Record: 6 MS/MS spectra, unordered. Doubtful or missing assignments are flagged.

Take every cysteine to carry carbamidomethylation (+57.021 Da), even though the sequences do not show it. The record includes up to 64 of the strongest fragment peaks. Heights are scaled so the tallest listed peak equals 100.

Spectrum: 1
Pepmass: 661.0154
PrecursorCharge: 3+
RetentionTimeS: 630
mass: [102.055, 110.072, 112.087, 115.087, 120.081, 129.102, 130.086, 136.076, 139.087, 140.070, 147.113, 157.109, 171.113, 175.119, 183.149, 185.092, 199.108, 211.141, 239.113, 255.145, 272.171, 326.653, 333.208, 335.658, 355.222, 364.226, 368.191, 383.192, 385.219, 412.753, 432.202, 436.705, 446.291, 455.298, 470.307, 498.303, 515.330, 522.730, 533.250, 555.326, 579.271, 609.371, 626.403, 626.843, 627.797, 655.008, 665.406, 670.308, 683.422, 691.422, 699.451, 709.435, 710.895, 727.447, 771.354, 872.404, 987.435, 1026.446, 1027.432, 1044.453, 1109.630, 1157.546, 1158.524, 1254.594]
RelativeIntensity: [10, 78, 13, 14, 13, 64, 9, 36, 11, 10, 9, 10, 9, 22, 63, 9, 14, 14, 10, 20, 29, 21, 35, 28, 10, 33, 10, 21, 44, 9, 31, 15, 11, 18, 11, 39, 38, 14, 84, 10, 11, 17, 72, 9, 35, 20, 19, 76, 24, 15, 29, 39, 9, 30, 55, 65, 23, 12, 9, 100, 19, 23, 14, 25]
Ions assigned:
175.119	y(1) +R
272.171	y(2) +P
432.202	y(3) +C
533.250	y(4) +T
670.308	y(5) +H
335.658	y(5)(2+)
771.354	y(6) +T
872.404	y(7) +T
436.705	y(7)(2+)
987.435	y(8) +D
1044.453	y(9) +G
522.730	y(9)(2+)
1157.546	y(10) +L
579.271	y(10)(2+)
1254.594	y(11) +P
627.797	y(11)(2+)
385.219	b(3) +RVE
498.303	b(4) +L
626.403	b(5) +K
727.447	b(6) +T
364.226	b(6)(2+)
412.753	b(7)(2+) +P
1109.630	b(10) +LGD
157.109	y(1)-18
255.145	y(2)-17
326.653	y(5)-18(2+)
1026.446	y(9)-18
1027.432	y(9)-17
368.191	b(3)-17
609.371	b(5)-17
709.435	b(6)-18
355.222	b(6)-18(2+)
470.307	a(4)
699.451	a(6)
655.008	prec-18(3+)
171.113	int LG
199.108	int TP
239.113	int TH
383.192	int PLGD
102.055	Imm-E
110.072	Imm-H
112.087	Imm-R-17
Rank 1: RVELKTPLGDTTHTCPR
Confidence in the match: 99%
Precursor mass error: +1.7 ppm | Explained intensity: 73% | Protein's organism: Homo sapiens | Observed mass: 1980.024 Da | Order not shown by the fragments: R1-E3

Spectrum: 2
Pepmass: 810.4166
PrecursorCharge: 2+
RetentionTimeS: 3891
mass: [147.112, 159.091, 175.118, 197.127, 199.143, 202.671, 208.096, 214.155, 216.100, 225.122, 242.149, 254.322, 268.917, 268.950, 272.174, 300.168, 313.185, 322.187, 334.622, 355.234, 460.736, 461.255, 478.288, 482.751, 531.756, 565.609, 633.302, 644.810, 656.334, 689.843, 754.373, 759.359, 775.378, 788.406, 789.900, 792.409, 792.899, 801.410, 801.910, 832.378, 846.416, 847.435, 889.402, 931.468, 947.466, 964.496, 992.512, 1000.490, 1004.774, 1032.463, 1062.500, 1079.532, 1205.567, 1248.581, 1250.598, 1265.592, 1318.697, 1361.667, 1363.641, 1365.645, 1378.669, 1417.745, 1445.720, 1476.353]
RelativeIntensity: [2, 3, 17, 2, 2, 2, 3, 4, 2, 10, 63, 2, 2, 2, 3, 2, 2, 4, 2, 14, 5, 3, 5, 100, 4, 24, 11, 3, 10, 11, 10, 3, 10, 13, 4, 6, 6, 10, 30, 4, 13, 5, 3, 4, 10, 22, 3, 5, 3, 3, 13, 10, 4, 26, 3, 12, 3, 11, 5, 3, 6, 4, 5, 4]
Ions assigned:
175.118	y(1) +R
322.187	y(2) +F
478.288	y(3) +R
792.409	y(6) +GQE
964.496	y(8) +TA
482.751	y(8)(2+)
1079.532	y(9) +D
1265.592	y(10) +W
633.302	y(10)(2+)
1378.669	y(11) +I
689.843	y(11)(2+)
242.149	b(2) +LQ
355.234	b(3) +I
656.334	b(5) +WD
1445.720	b(12)
461.255	y(3)-17
775.378	y(6)-17
846.416	y(7)-17
947.466	y(8)-17
1062.500	y(9)-17
531.756	y(9)-17(2+)
1248.581	y(10)-17
1361.667	y(11)-17
225.122	b(2)-17
214.155	a(2)
801.410	prec-18(2+)
801.910	prec-17(2+)
272.174	int IW-28
300.168	int IW
159.091	Imm-W
Rank 1: LQIWDTAGQERFR
Confidence in the match: 40%
Other possibilities: LQLWDTAGQERFR (confidence 40%); IQLWDTAGQERFR (confidence 20%)
These differ only by I and L, which have the same mass.
Observed mass: 1618.819 Da

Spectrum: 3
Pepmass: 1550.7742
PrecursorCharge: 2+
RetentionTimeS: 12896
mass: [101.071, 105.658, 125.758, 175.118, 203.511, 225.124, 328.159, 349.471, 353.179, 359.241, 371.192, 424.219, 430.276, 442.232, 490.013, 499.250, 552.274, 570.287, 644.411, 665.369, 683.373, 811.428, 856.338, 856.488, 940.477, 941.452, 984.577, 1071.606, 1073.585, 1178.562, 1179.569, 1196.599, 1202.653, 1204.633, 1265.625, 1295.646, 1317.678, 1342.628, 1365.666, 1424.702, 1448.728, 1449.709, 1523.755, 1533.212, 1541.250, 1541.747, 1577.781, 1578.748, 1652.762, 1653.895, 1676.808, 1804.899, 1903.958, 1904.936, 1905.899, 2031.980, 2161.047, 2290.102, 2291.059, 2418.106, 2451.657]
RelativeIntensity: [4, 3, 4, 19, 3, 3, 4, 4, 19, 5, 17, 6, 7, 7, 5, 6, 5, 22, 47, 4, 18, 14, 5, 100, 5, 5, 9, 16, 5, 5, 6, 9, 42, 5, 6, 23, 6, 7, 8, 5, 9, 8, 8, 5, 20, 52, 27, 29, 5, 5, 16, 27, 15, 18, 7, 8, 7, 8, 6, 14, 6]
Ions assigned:
175.118	y(1) +R
359.241	y(3) +AL
430.276	y(4) +A
644.411	y(6) +LT
856.488	y(8) +PD
984.577	y(9) +K
1071.606	y(10) +S
1202.653	y(11) +M
1317.678	y(12) +D
1448.728	y(13) +M
1577.781	y(14) +E
1676.808	y(15) +V
1904.936	y(17) +VQ[Deamidated]
2161.047	y(19) +QQ
2290.102	y(20) +E
1365.666	y(24)(2+)
371.192	b(3) +ELQ
442.232	b(4) +A
570.287	b(5) +Q
683.373	b(6) +L
811.428	b(7) +Q
940.477	b(8) +E
1196.599	b(10) +QQ
1295.646	b(11) +V
1424.702	b(12) +Q[Deamidated]
1523.755	b(13) +V
225.124	b(2)-18
353.179	b(3)-18
424.219	b(4)-18
552.274	b(5)-18
665.369	b(6)-18
1178.562	b(10)-18
1179.569	b(10)-17
1541.747	prec-18(2+)
328.159	int QAQ
499.250	int QLQE
101.071	Imm-Q
Rank 1: ELQAQLQEQQVQ[Deamidated]VEMDMSKPDLTAALR
Confidence in the match: 50%
Other possibilities: ELQAQLQEQQ[Deamidated]VQVEMDMSKPDLTAALR (confidence 25%); ELQAQLQEQ[Deamidated]QVQVEMDMSKPDLTAALR (confidence 20%)
Localization is not certain.
Protein's organism: Homo sapiens | Observed mass: 3099.534 Da

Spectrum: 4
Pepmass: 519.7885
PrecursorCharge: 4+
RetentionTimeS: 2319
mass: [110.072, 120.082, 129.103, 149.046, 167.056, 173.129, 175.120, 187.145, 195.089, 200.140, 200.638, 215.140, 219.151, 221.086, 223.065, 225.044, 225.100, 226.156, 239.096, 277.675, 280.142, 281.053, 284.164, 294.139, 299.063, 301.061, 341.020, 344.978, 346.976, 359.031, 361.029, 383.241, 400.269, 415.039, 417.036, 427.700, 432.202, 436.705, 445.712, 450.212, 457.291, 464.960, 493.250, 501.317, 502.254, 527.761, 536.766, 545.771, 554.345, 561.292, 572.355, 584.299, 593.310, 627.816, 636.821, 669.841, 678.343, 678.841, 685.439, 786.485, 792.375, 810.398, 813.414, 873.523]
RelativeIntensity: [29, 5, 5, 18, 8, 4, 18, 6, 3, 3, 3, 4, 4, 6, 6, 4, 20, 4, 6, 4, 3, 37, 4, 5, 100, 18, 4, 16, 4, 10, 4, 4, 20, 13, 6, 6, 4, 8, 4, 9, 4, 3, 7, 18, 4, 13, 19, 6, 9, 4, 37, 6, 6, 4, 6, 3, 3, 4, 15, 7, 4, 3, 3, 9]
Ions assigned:
175.120	y(1) +R
400.269	y(3) +PK
200.638	y(3)(2+)
501.317	y(4) +T
572.355	y(5) +A
685.439	y(6) +L
786.485	y(7) +T
873.523	y(8) +S
225.100	b(2) +HS
450.212	b(4) +PQ
294.139	b(5)(2+) +H
445.712	b(8)(2+) +TTT
502.254	b(9)(2+) +L
545.771	b(10)(2+) +S
383.241	y(3)-17
554.345	y(5)-18
277.675	y(5)-18(2+)
432.202	b(4)-18
436.705	b(8)-18(2+)
493.250	b(9)-18(2+)
536.766	b(10)-18(2+)
593.310	b(11)-18(2+)
636.821	b(12)-18(2+)
187.145	int TL-28
215.140	int TL
226.156	int PK
110.072	Imm-H
Rank 1: HSPQHTTTLSLSTLATPKR
Confidence in the match: 99%
Precursor mass error: +6.0 ppm | Explained intensity: 44% | Protein's organism: Homo sapiens | Observed mass: 2075.125 Da | Order not shown by the fragments: H1-S2, P3-Q4, P17-K18

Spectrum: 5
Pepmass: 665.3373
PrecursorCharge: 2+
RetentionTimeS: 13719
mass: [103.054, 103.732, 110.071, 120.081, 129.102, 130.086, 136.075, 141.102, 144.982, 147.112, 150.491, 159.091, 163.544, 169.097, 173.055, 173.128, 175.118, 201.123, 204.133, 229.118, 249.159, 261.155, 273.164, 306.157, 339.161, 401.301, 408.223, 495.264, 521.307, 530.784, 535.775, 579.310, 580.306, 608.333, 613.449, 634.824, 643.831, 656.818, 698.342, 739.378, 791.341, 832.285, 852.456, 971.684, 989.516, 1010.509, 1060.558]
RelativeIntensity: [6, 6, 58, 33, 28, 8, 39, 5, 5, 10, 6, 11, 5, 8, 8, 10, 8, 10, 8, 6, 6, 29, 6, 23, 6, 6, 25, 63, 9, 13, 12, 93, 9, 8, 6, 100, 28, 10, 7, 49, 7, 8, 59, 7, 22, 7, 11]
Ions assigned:
147.112	y(1) +K
204.133	y(2) +G
261.155	y(3) +G
408.223	y(4) +F
521.307	y(5) +L
608.333	y(6) +S
739.378	y(7) +M
852.456	y(8) +L
989.516	y(9) +H
495.264	y(9)(2+)
1060.558	y(10) +A
530.784	y(10)(2+)
579.310	y(11)(2+) +P
173.055	b(1) +[Carbamyl]-E
129.102	y(1)-18
130.086	y(1)-17
791.341	b(7)-18
656.818	prec-17(2+)
141.102	int PA-28
169.097	int PA
173.128	int SL-28
201.123	int SL
306.157	int PAH
110.071	Imm-H
120.081	Imm-F
Rank 1: [Carbamyl]-EPAHLMSLFGGK
Confidence in the match: 99%
Precursor mass error: +4.0 ppm | Explained intensity: 67% | Protein's organism: Homo sapiens | Observed mass: 1328.660 Da | Order not shown by the fragments: none

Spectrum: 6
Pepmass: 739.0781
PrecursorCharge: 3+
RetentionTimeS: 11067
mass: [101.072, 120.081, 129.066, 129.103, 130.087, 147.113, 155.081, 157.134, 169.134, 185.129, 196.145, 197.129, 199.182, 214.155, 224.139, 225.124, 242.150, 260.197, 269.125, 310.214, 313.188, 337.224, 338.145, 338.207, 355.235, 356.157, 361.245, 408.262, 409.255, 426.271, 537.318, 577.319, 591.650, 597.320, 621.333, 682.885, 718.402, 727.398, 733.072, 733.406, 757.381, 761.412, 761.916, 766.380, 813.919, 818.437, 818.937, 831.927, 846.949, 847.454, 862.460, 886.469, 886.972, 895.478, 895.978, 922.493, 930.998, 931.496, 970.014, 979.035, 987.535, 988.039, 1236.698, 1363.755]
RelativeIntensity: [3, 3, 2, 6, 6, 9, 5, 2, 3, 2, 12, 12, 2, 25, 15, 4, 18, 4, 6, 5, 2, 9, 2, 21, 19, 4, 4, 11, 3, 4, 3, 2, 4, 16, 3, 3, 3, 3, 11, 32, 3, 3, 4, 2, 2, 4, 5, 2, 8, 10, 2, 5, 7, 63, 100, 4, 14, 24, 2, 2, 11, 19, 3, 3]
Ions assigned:
147.113	y(1) +K
260.197	y(2) +L
361.245	y(3) +T
577.319	y(5) +SE
862.460	y(7) +RE
1363.755	y(12)
761.412	y(14)(2+) +SA
818.437	y(15)(2+) +N
846.949	y(16)(2+) +G
895.478	y(17)(2+) +P
930.998	y(18)(2+) +A
987.535	y(19)(2+) +L
242.150	b(2) +QL
355.235	b(3) +L
426.271	b(4) +A
129.103	y(1)-18
130.087	y(1)-17
886.469	y(17)-18(2+)
886.972	y(17)-17(2+)
224.139	b(2)-18
225.124	b(2)-17
337.224	b(3)-18
338.207	b(3)-17
408.262	b(4)-18
101.072	a(1)
214.155	a(2)
733.072	prec-18(3+)
733.406	prec-17(3+)
129.066	int AG
155.081	int PG
157.134	int LA-28
185.129	int LA
269.125	int PGN
356.157	int PGNS
120.081	Imm-F
761.916	y(14)(2+) isotope
818.937	y(15)(2+) isotope
847.454	y(16)(2+) isotope
895.978	y(17)(2+) isotope
931.496	y(18)(2+) isotope
988.039	y(19)(2+) isotope
Rank 1: QLLAPGNSAGAFLIRESETLK
Confidence in the match: 99%
Precursor mass error: +5.2 ppm | Explained intensity: 84% | Protein's organism: Homo sapiens | Observed mass: 2214.212 Da | Order not shown by the fragments: Q1-L2, S8-A9, G10-I14, R15-E16, S17-E18

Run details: Origin (species): Homo sapiens. Enzyme used for proteolysis: trypsin. Peptides were fragmented with HCD.